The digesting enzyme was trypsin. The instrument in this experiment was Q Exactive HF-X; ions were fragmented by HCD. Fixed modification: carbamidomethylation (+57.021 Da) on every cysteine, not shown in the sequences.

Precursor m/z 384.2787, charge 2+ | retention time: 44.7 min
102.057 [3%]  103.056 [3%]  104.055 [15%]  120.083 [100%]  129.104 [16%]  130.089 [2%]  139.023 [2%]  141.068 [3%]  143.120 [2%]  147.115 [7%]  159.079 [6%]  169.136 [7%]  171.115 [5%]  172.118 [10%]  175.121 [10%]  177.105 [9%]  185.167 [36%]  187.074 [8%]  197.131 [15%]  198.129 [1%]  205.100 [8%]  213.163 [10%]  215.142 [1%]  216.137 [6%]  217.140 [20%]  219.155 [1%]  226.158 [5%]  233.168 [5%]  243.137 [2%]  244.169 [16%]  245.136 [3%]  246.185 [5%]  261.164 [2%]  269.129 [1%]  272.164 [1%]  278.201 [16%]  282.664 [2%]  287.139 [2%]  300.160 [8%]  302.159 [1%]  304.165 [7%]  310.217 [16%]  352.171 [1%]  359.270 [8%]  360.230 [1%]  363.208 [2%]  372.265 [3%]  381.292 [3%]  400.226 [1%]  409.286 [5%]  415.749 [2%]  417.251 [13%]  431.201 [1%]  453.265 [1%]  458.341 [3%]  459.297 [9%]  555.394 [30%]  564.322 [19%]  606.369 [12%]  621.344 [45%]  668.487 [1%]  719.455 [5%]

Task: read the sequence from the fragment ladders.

The precursor ion at m/z 384.2787 carries charge 2+, so its neutral mass is 766.543 Da.

y series (read from the C-terminus; start 19.018, water plus a proton):
y1 147.115: +128.097 = K
y2 246.185: +99.070 = V
y3 359.270: +113.085 = L/I
y4 458.341: +99.071 = V
y5 555.394: +97.053 = P
From the last y ion to the intact peptide (MH+): 212.16 = a mass that would fit L/I + V

Beginning at a proton (1.007), read the b ions from the N-terminus:
b2 213.163: +212.156 = a mass that would fit L/I + V
b3 310.217: +97.054 = P
b4 409.286: +99.069 = V
The gap from the last b ion to the whole peptide (MH+, less water) is 340.25, which corresponds to a gap of unknown composition

From these steps alone: [gap 212.156]PVLVK. Leu and Ile weigh the same, so both are written L.

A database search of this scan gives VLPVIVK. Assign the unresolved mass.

VL accounts for the 212.156 gap (calc. 212.152).
Its calculated mass is 766.532 Da, and the precursor gives 766.543.

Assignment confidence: 0.95
Annotation:
185.167	a2
555.394	y5
278.201	y5^2
310.217	b3
129.104	y1-H2O
213.163	b2
359.270	y3
147.115	y1
246.185	y2
409.286	b4
458.341	y4
381.292	a4
130.089	y1-NH3
Probable second peptide in the scan: MLGELFSKPK (3+, m/z 383.89): y2 244.169, b2 245.136, b3 302.159, y3 372.265, b4 431.201, y4 459.297, y5 606.369, y6 719.455